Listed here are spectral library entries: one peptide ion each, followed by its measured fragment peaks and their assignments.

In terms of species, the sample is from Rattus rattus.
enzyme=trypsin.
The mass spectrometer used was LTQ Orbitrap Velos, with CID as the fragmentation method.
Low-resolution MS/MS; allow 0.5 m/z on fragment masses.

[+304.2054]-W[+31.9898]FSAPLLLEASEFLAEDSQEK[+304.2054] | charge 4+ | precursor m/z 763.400
405.7; 10 | 451.4; 49 (y1) | 520.0; 36 | 523.3; 18 (b1) | 555.7; 11 | 562.4; 16 (y2-H2O) | 566.5; 9 | 576.5; 51 |
580.4; 42 (y2) | 581.5; 11 (y2 isotope) | 633.1; 50 | 638.7; 9 | 670.5; 18 (b2) | 678.6; 10 | 686.0; 36 (y9^2+) | 697.7; 41 |
700.6; 10 | 708.4; 16 (y3) | 733.2; 52 (b10^2+) | 734.0; 9 | 735.9; 17 | 739.6; 15 | 740.6; 8 | 776.9; 17 |
785.2; 9 | 794.1; 56 (y11^2+) | 795.7; 17 | 810.3; 16 | 811.5; 10 | 820.4; 11 | 821.2; 9 | 828.5; 100 (b4) |
829.7; 92 | 830.5; 9 | 832.0; 8 (b12-H2O^2+) | 832.8; 13 | 853.7; 8 | 885.2; 9 | 887.2; 10 | 894.3; 77 (y13^2+) |
895.1; 23 | 905.7; 10 (b13-H2O^2+) | 910.6; 16 (y5) | 915.2; 12 | 944.9; 17 | 945.7; 9 | 950.5; 48 (y14^2+) | 951.3; 48 |
960.3; 12 | 971.4; 29 (b14^2+) | 1003.3; 12 | 1006.9; 26 (b15^2+ or y15^2+) | 1008.0; 21 | 1038.6; 28 (b6) | 1039.6; 30 (y6) | 1040.6; 10 (y6 isotope) |
1110.6; 14 (y7) | 1112.1; 30 (y17^2+) | 1112.8; 47 | 1113.7; 14 | 1120.2; 8 | 1151.6; 34 (b7) | 1152.7; 21 (b7 isotope) | 1184.7; 9
Reliability: strong, 85%